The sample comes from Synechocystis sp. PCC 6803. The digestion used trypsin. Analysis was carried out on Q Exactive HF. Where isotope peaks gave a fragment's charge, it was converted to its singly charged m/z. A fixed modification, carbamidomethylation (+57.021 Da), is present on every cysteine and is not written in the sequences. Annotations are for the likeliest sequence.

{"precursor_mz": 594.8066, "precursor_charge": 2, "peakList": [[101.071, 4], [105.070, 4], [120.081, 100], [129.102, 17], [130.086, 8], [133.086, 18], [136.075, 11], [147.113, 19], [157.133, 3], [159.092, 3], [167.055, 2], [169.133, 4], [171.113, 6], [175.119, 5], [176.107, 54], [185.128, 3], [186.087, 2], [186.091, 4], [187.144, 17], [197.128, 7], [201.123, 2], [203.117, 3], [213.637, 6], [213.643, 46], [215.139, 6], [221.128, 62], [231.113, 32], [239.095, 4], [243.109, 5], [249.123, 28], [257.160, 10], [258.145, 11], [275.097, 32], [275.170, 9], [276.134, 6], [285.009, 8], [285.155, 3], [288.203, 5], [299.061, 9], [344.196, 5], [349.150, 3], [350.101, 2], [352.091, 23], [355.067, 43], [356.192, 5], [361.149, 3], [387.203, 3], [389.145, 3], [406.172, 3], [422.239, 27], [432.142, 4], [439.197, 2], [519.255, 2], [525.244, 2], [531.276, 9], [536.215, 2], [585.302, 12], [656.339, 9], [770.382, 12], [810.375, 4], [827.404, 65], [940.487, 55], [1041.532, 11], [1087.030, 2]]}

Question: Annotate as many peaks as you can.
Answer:
y1 147.113
y2 275.170
y3 422.239
y4 585.302
y5 656.339
y6 770.382
y7 827.404
y8 940.487
y9 1041.532
b2 249.123
y1-H2O 129.102
y1-NH3 130.086
y2-H2O 257.160
y2-NH3 258.145
y7-NH3 810.375
b2-H2O 231.113
b3-H2O 344.196
a2 221.128
int. LG 171.113
int. NA 186.087
int. TL-CO 187.144
int. TL-H2O 197.128
int. TL 215.139
int. GNA 243.109
int. FQ 276.134
int. LGN 285.155
int. NAY 349.150
int. LGNA 356.192
int. GNAY 406.172
int. YFQ 439.197
Q immonium 101.071
F immonium 120.081
Y immonium 136.075

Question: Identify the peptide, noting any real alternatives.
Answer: FTLGNAYFQK
Probability: 99%
Close rivals: none